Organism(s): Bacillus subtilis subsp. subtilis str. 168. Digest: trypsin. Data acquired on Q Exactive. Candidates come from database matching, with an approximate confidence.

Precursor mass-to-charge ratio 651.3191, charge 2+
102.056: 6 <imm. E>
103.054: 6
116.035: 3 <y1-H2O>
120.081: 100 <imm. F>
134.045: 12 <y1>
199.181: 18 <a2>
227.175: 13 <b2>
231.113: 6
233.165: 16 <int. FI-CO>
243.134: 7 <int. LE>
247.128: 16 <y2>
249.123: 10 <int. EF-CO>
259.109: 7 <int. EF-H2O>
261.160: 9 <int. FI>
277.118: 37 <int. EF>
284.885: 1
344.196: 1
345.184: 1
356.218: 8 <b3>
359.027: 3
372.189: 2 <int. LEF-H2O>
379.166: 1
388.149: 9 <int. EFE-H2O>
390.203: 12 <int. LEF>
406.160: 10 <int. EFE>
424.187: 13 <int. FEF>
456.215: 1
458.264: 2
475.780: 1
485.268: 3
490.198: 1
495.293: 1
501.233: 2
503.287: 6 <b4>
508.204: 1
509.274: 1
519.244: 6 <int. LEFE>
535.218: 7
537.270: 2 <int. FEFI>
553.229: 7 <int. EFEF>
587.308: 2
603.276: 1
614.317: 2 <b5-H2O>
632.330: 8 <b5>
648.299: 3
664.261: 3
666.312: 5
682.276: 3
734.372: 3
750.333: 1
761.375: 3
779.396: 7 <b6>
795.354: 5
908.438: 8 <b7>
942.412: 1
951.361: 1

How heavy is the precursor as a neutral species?
By the relation M = (m/z − 1.00728) × 2, M is 1300.624 Da.

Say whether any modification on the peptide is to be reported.
No modifications to list.

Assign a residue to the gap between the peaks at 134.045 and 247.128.
The residue mass of leucine or isoleucine (L/I) is 113.084, which matches the gap of 113.083.

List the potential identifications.
LLEFEFEFID (confidence 0.99)

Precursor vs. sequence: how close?
Calculated m/z: 651.3186; error: +0.7 ppm.

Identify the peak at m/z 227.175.
The ion b2 gives the peak at m/z 227.175; it corresponds to the first 2 residues (LL), charge 1+.

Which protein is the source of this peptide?
GTPase Obg (obg, P20964), residues 419 to 428.

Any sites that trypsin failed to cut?
None were missed.